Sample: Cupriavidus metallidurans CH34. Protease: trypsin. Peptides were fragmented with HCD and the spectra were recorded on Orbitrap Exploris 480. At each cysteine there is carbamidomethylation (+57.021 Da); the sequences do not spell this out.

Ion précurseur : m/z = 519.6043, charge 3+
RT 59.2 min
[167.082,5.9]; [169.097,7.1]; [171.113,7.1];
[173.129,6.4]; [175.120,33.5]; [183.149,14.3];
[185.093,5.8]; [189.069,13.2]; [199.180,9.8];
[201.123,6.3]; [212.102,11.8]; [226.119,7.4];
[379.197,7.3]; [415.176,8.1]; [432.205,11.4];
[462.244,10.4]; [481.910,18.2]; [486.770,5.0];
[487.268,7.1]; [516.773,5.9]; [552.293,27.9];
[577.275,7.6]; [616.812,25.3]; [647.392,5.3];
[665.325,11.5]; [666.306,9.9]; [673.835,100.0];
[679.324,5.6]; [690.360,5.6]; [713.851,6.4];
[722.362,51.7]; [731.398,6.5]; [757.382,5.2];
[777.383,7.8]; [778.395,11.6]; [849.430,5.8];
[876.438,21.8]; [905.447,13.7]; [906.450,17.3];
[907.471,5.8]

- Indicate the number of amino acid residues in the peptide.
  A total of 13 residues.

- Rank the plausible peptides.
  1. LPNEARPIFSPCR (confidence 0.99)

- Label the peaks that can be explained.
  167.082	internal SP-H2O
175.120	y1
183.149	a2
185.093	internal SP
212.102	internal PN
415.176	y3-NH3
432.205	y3
481.910	y12+++
516.773	y8++
552.293	y9++
616.812	y10++
665.325	y11-NH3++
666.306	y5
673.835	y11++
713.851	y12-NH3++
722.362	y12++
876.438	y7
Probable second peptide in the scan: MGASIDWTR/2 at m/z 518.75, with b2 189.069, y3 462.244, y4 577.275, y5 690.360, y8 905.447